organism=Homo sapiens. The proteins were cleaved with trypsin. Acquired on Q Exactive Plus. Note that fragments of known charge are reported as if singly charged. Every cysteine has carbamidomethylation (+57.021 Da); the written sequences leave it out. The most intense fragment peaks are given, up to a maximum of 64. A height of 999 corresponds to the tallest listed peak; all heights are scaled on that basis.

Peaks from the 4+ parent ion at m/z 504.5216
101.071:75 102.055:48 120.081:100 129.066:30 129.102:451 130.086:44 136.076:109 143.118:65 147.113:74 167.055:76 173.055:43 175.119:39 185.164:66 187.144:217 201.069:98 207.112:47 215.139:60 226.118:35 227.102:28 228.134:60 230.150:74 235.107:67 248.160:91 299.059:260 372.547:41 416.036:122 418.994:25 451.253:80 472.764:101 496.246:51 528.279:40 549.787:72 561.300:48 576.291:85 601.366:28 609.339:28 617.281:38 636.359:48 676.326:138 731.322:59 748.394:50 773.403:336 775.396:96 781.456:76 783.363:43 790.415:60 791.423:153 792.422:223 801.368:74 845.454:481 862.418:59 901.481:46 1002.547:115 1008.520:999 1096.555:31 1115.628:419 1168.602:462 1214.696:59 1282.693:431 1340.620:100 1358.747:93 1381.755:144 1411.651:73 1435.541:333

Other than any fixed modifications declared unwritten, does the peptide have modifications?
No modification to report.

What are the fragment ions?
147.113 y1 +K
248.160 y2 +T
773.403 y7
451.253 y8²⁺ +K
1002.547 y9 +T
1115.628 y10 +L
372.547 y10³⁺
1214.696 y11 +V
636.359 y12²⁺ +G
1358.747 y13 +S
173.055 b2 +DG
528.279 b5 +QKV
801.368 b8 +ESG
129.102 y1-H2O
130.086 y1-NH3
230.150 y2-H2O
783.363 b8-H2O
1096.555 b11-H2O
101.071 Q immonium
102.055 E immonium

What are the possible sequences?
DGQKVESGVLTKPVEAETK
Assignment confidence: firm